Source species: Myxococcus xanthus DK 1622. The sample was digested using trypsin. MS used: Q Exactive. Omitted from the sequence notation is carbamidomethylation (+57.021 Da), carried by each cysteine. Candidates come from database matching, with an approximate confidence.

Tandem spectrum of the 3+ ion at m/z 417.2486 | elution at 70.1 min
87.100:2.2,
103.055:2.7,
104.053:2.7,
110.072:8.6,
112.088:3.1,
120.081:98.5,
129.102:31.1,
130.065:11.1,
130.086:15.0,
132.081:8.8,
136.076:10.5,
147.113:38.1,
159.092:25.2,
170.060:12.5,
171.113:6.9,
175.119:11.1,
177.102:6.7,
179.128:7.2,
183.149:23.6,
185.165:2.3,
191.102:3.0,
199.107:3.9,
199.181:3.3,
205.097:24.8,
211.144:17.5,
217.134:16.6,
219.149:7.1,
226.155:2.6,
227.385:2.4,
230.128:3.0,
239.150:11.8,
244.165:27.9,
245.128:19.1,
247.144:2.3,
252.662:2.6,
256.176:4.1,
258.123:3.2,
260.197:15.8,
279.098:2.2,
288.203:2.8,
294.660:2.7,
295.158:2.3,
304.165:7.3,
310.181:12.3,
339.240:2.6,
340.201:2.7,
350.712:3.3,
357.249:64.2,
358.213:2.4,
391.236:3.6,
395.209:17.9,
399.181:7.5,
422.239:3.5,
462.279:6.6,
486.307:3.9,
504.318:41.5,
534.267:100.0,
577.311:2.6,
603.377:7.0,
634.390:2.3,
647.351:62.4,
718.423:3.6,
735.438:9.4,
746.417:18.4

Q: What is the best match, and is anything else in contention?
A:
#1 VRYDLVFPLK	99%

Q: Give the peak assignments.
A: 112.09 = Imm-R-NH3, 120.08 = b2-NH3++, 129.10 = y1-H2O, 130.09 = y1-NH3, 136.08 = Imm-Y, 147.11 = y1, 179.13 = y3++, 183.15 = internal PL-CO, 211.14 = internal PL, 217.13 = internal FP-CO, 219.15 = internal VF-CO, 239.15 = b2-NH3, 245.13 = internal FP, 247.14 = internal VF, 252.66 = y4++, 256.18 = b2, 260.20 = y2, 279.10 = internal YD, 339.24 = y3-H2O, 357.25 = y3, 358.21 = internal FPL, 486.31 = y4-H2O, 504.32 = y4, 534.27 = b4, 647.35 = b5, 718.42 = a6, 746.42 = b6

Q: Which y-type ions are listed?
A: y1, y2, y3 and y4.

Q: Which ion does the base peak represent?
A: The peak at m/z 534.267 is the ion b4, which here means the first 4 residues (VRYD), charge 1+.